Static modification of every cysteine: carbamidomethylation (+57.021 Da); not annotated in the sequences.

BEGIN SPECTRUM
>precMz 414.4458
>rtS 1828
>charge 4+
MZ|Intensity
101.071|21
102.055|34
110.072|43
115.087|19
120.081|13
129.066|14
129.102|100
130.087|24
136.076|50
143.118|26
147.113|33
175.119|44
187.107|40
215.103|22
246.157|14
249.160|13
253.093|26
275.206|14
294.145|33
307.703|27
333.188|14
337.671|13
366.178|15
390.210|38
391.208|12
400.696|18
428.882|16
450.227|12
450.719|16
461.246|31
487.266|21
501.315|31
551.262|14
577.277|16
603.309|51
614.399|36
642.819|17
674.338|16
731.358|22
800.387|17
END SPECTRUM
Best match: DHLNEKPCAEAGSAR, near certain, 99%
Modifications: only the fixed ones | Formula: C66H107N23O25S | Source protein: Transmembrane protein 41B (Tmem41b, Q8K1A5) | Location: 37-51 | Taxon: Mus musculus | Measured neutral mass: 1653.754 Da | Order not fixed by the main ion series: D1-H2, N4-E10
Marked peaks: 102.06 -> imm(E), 110.07 -> imm(H), 175.12 -> y1, 246.16 -> y2, 253.09 -> b2, 333.19 -> y3, 366.18 -> b3, 390.21 -> y4, 461.25 -> y5

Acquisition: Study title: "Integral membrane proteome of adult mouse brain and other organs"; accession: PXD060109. Sample source (organism): Mus musculus. The sample: genotype: wild type; material: intestine; extract: integral membrane fraction (carbonate-extracted); time: adult. The proteins underwent trypsin digestion.